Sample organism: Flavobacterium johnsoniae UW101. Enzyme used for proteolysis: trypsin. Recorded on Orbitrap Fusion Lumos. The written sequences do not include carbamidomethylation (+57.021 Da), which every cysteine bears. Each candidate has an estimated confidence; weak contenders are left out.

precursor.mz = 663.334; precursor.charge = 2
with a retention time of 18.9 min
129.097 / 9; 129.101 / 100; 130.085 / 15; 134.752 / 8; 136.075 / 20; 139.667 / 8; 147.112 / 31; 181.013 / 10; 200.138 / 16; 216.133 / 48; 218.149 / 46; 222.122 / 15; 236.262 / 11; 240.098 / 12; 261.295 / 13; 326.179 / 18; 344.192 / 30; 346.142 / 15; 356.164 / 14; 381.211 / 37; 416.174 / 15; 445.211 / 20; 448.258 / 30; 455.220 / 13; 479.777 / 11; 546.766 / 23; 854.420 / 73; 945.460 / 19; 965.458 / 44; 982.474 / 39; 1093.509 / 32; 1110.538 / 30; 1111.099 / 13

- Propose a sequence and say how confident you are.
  {"SKQQGSSELYAK": 0.99}

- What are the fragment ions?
  129.101  y1-H2O
854.420  y8
216.133  b2
218.149  y2
965.458  y9-NH3
982.474  y9
381.211  y3
1093.509  y10-NH3
147.112  y1
344.192  b3
1110.538  y10
546.766  y10-H2O^2
136.075  imm. Y
945.460  b9
326.179  b3-H2O
200.138  y2-H2O
130.085  y1-NH3
455.220  b4-NH3

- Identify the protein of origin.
  NAD-dependent epimerase/dehydratase (Fjoh_0551, A5FMI2), residues 190 to 201.